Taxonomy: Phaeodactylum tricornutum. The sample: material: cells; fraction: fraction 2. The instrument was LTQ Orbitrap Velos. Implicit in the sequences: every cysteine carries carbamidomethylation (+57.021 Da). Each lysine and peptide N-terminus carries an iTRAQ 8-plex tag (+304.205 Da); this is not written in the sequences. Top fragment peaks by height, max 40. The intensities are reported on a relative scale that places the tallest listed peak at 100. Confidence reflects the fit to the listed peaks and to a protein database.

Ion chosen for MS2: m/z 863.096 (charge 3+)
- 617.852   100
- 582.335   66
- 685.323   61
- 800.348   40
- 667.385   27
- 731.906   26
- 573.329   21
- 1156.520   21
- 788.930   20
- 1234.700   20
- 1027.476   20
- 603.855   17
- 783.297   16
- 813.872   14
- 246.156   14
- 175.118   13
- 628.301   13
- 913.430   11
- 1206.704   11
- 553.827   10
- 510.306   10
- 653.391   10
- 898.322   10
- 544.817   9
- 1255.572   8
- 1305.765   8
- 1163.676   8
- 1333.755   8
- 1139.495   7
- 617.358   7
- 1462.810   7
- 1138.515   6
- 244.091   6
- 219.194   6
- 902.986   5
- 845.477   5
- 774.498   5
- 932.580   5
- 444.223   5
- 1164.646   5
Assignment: RLTVTGSSGAVENIDGPSES[Phospho]AR
Reliability: 65%
Other contenders: RLTVTGSSGAVENIDGPS[Phospho]ESAR (30%)
Matched peaks, taking the likeliest candidate: y(1) (175.118), int EN (244.091), y(2) (246.156), y(4)-H3PO4 (444.223), b(7)++ (510.306), b(8)-H2O++ (544.817), b(8)++ (553.827), b(9)-H2O++ (573.329), b(9)++ (582.335), b(10)++ (617.852), y(6)-H3PO4 (628.301), b(11)++ (667.385), y(7)-H3PO4 (685.323), b(12)++ (731.906), b(4) (774.498), y(7) (783.297), b(13)++ (788.930), y(8)-H3PO4 (800.348), b(14)++ (845.477), y(8) (898.322), b(15)++ (902.986), y(9)-H3PO4 (913.430), b(6) (932.580), y(10)-H3PO4 (1027.476), y(11)-H3PO4 (1156.520), b(9) (1163.676), a(10) (1206.704), b(10) (1234.700), y(12)-H3PO4 (1255.572), a(11) (1305.765), b(11) (1333.755), b(12) (1462.810)